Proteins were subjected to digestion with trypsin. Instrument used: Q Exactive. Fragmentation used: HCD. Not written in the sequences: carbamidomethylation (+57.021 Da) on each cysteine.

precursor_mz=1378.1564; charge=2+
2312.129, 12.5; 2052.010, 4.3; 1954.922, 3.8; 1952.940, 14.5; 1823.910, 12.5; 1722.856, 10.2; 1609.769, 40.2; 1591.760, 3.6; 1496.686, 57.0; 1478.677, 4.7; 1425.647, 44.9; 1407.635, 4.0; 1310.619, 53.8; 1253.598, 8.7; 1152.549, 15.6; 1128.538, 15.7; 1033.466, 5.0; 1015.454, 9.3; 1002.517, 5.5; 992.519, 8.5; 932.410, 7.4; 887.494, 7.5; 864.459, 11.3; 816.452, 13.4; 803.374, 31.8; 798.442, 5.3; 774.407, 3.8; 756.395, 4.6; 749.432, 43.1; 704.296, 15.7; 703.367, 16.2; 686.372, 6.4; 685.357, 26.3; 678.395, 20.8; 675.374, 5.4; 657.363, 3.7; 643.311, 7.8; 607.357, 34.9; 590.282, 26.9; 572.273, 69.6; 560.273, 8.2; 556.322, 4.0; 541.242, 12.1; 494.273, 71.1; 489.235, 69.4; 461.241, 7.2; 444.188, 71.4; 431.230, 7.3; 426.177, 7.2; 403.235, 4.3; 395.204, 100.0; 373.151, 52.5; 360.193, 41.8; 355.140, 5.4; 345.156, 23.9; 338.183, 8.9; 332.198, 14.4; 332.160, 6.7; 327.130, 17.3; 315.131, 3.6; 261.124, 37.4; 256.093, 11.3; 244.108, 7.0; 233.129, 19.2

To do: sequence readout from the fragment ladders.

The precursor appears at m/z 1378.1564 with charge 2+; its neutral mass is 2754.298 Da.

The y-ion series, read from the C-terminus, with a start of 19.018 (water plus a proton):
y2 338.183: +319.165 = a gap that fits R + Y (order open)
y3 395.204: +57.021 = G
y4 494.273: +99.069 = V
y5 607.357: +113.084 = L/I
y6 678.395: +71.038 = A
y7 749.432: +71.037 = A
y8 864.459: +115.027 = D
y9 992.519: +128.060 = Q
y10 1152.549: +160.030 = C(+57.02)
y11 1253.598: +101.049 = T
y12 1310.619: +57.021 = G
y13 1425.647: +115.028 = D
y14 1496.686: +71.039 = A
y15 1609.769: +113.083 = L/I
y16 1722.856: +113.087 = L/I
y17 1823.910: +101.054 = T
y18 1952.940: +129.030 = E
y19 2052.010: +99.070 = V
y21 2312.129: +260.119 = a gap that fits L/I + M(+15.99), or P + Y (order open)
Interval from the last y ion to the full peptide (MH+): 443.18 = a stretch of undetermined residues

b ions, from the N-terminus, starting at a proton (1.007):
b(n) 373.151: +372.144 = possibly W + W
b(n) 444.188: +71.037 = A
b(n) 541.242: +97.054 = P
b(n) 803.374: +262.132 = a gap that fits V + Y (order open)
b(n) 932.410: +129.036 = E
b(n) 1033.466: +101.056 = T

Joining the ladders at b 541.242 and y 2052.010: 163.06 = Y

These singly charged ions give only part of the sequence: [gap 372.144]APYVETLLADGTCQDAALVG[gap 319.165]. L stands for leucine or isoleucine, which have the same mass.

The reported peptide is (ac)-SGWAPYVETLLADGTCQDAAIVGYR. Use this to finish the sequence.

- (ac)-SGW: calculated 372.143, observed 372.144
- YR: calculated 319.164, observed 319.165
Whole peptide: calculated 2754.296 Da, measured 2754.298.

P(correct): 0.99
Interpreted peaks: 233.129 is int(PY-CO), 244.108 is int(GW), 261.124 is int(PY), 315.131 is int(QDA), 332.160 is int(APY), 338.183 is y2, 345.156 is a3, 355.140 is b3-H2O, 360.193 is int(PYV), 373.151 is b3, 395.204 is y3, 426.177 is b4-H2O, 431.230 is int(APYV), 444.188 is b4, 489.235 is int(PYVE), 494.273 is y4, 541.242 is b5, 590.282 is int(PYVET), 607.357 is y5, 678.395 is y6, 703.367 is int(PYVETL), 749.432 is y7, 803.374 is b7, 864.459 is y8, 932.410 is b8, 992.519 is y9, 1015.454 is b9-H2O, 1033.466 is b9, 1128.538 is b10-H2O, 1152.549 is y10, 1253.598 is y11, 1310.619 is y12, 1407.635 is y13-H2O, 1425.647 is y13, 1478.677 is y14-H2O, 1496.686 is y14, 1591.760 is y15-H2O, 1609.769 is y15, 1722.856 is y16, 1823.910 is y17, 1952.940 is y18, 2052.010 is y19, 2312.129 is y21